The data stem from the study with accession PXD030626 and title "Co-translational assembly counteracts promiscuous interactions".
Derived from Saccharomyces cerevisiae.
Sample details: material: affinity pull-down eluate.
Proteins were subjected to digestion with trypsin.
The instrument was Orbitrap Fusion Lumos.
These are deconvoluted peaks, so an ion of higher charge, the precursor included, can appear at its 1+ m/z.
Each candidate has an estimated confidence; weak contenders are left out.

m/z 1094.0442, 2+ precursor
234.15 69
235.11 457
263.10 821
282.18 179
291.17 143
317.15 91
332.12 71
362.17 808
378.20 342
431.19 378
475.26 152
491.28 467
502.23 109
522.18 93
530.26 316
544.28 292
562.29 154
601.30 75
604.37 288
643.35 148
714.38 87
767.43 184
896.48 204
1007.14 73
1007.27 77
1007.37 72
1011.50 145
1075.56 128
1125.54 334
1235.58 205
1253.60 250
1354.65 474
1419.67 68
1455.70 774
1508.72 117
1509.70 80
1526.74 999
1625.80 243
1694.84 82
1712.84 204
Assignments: y2+ (234.15); a2+ (235.11); b2+ (263.10); y3+ (291.17); b3+ (362.17); y4+ (378.20); b4+ (475.26); y5+ (491.28); int. NDEY (522.18); b5-H2O+ (544.28); b5+ (562.29); y6+ (604.37); b6-H2O+ (643.35); b7-H2O+ (714.38); y7+ (767.43); y8+ (896.48); y9+ (1011.50); y10+ (1125.54); y11+ (1253.60); y12+ (1354.65); y13+ (1455.70); y14-H2O+ (1508.72); y14-NH3+ (1509.70); y14+ (1526.74); y15+ (1625.80); y16-H2O+ (1694.84); y16+ (1712.84)
Candidate: DFVLSVATTQNDEYILSGSK (0.99)
Modifications: none
Elemental formula: C96H151N23O35
Calculated mass: 2186.0743 Da
Precursor error: -0.2 ppm
From protein: General transcriptional corepressor TUP1 (TUP1, P16649)
Location: 631-650
Residues whose order the peaks leave open: D1-F2, S19-K20